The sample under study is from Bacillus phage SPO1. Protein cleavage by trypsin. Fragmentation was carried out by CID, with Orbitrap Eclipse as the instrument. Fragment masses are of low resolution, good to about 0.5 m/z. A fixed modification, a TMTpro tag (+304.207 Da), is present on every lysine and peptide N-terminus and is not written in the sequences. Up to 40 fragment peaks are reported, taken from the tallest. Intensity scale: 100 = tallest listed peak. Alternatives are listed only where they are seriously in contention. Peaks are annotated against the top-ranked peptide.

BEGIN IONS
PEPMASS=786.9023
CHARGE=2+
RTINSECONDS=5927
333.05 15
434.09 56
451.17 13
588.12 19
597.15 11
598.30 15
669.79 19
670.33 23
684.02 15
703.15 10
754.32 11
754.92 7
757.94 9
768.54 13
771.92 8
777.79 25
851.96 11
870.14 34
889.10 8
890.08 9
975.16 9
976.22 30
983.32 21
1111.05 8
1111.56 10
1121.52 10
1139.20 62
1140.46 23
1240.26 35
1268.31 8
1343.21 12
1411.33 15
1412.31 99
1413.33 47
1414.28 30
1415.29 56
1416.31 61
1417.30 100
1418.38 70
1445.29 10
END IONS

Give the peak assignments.
y3 +SAR: 333.05
y6 +LQE: 703.15
y7 +W: 889.10
y8 +S: 976.22
y9 +Y: 1139.20
b1 +E: 434.09
b2 +Y: 597.15
b3 +S: 684.02
b4 +W: 870.14
b5 +L: 983.32
b6 +Q: 1111.56
b7 +E: 1240.26
parent-H2O^2: 777.79

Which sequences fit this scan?
EYSWLQESAR
ID confidence: 0.99
Not ruled out: none in contention

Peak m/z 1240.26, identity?
The annotation at m/z 1240.26 is b7, which stands for the first 7 residues (EYSWLQE), charge 1+.

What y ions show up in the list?
y3, y6, y7, y8 and y9.

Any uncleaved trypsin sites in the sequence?
None.